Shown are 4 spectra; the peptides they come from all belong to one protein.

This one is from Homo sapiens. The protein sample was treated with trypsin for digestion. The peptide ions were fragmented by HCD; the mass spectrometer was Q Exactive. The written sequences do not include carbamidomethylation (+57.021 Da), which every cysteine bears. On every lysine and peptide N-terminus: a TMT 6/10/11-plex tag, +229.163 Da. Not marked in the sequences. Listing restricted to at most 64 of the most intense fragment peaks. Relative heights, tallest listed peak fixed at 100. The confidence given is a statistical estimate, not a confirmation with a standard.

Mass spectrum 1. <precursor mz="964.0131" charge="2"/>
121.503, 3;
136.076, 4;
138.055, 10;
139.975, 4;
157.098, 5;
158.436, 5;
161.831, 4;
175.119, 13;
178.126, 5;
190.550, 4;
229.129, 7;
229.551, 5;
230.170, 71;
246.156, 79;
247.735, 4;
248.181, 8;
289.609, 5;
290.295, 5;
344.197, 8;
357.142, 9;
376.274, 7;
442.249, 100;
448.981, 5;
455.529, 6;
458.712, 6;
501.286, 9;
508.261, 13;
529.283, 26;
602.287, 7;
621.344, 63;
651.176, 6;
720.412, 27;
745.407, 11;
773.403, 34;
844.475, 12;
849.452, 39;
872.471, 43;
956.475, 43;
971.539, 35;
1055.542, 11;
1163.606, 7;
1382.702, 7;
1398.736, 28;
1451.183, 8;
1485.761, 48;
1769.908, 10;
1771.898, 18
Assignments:
y1	175.119
y2	246.156
y6	602.287
y10	956.475
y11	1055.542
y14	1398.736
y15	1485.761
b2	442.249
b3	529.283
b5	773.403
b6	872.471
b7	971.539
y2-NH3	229.129
a3	501.286
a5	745.407
a6	844.475
int(PFV)	344.197
int(PSGD)	357.142
tag ion	230.170
Shortlist: {"PDSPFVVPVASPSGDAR": 0.99}

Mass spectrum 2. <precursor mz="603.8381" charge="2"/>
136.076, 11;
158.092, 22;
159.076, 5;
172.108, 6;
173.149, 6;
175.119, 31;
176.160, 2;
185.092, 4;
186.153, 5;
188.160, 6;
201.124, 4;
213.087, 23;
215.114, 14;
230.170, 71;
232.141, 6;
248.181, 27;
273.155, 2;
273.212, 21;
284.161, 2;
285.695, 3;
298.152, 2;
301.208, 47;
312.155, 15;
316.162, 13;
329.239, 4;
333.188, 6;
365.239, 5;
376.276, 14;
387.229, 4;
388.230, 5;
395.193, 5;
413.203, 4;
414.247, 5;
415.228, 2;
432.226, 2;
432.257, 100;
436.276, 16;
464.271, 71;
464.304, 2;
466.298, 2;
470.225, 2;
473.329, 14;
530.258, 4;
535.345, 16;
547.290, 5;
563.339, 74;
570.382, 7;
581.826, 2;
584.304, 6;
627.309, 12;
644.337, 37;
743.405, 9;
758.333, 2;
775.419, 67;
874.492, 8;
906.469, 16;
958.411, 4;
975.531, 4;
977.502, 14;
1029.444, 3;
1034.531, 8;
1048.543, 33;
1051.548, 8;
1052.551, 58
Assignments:
y1	175.119
y2	232.141
y3	333.188
y4	432.257
y6	644.337
y7	743.405
y8	906.469
b1	301.208
b2	464.271
b3	563.339
b5	775.419
b6	874.492
b7	975.531
y1-NH3	158.092
y2-NH3	215.114
y3-NH3	316.162
y4-H2O	414.247
y4-NH3	415.228
y5-NH3	530.258
y6-NH3	627.309
a1	273.212
a2	436.276
a3	535.345
int(TG)	159.076
int(PD-CO)	185.092
int(VT)	201.124
int(PD)	213.087
int(VPD)	312.155
int(PDVT)	413.203
int(PDVTG)	470.225
immonium Y	136.076
tag ion	230.170
Shortlist: {"AYVPDVTGR": 0.99}

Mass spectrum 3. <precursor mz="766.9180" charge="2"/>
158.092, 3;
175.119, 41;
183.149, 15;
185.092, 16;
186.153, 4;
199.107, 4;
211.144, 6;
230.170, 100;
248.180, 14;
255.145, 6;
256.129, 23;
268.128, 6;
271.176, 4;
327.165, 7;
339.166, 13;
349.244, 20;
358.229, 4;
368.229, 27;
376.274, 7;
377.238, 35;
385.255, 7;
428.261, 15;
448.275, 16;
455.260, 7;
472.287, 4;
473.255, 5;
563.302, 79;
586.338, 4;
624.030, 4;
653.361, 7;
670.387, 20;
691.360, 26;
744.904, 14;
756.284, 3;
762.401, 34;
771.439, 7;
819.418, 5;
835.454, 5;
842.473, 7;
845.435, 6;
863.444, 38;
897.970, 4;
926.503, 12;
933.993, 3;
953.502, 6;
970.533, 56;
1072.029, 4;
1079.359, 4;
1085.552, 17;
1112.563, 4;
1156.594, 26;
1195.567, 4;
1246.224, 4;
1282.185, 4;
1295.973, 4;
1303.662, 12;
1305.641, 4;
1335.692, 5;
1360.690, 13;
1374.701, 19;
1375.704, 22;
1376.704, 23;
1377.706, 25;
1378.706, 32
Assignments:
y1	175.119
y3	385.255
y4	472.287
y6	670.387
y7	771.439
y8	842.473
y9	970.533
y10	1085.552
y11	1156.594
b1	377.238
b2	448.275
b3	563.302
b4	691.360
b5	762.401
b6	863.444
y1-NH3	158.092
y2-NH3	271.176
y3-NH3	368.229
y4-NH3	455.260
y6-NH3	653.361
y9-NH3	953.502
b6-H2O	845.435
a1	349.244
a6	835.454
int(PI-CO)	183.149
int(SP)	185.092
int(TP)	199.107
int(PI)	211.144
tag ion	230.170
Shortlist: {"FADQATPTSPIR": 0.99}

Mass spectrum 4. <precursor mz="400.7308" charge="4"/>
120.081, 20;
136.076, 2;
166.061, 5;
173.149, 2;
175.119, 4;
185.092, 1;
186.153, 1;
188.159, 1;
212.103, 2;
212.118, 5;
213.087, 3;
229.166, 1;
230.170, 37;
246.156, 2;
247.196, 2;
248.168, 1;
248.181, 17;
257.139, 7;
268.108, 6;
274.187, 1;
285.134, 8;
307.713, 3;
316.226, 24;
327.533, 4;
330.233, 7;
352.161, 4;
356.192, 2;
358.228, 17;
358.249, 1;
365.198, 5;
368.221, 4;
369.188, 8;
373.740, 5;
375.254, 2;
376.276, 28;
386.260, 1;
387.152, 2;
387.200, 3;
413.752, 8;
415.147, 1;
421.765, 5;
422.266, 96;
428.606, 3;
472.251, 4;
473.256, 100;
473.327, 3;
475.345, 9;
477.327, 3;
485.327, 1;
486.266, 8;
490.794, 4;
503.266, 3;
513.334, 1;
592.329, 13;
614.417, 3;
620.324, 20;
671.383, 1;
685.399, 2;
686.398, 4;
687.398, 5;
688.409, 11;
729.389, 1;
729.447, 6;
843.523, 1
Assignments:
y1	376.276
y2	475.345
y3^2+	316.226
y4^2+	373.740
y5	843.523
y5^2+	422.266
y6^2+	490.794
y6^3+	327.533
b1	358.228
b2	473.256
b3	620.324
y3-NH3	614.417
y3-NH3^2+	307.713
y4-NH3	729.447
y5-NH3^2+	413.752
a1	330.233
a3	592.329
int(PD-CO)	185.092
int(PD)	213.087
int(FH-CO)	257.139
int(FH)	285.134
int(PDR)	369.188
immonium F	120.081
tag ion	230.170
Shortlist: {"QDFHPDRVK": 0.99}

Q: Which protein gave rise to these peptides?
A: Filamin-A (FLNA, P21333).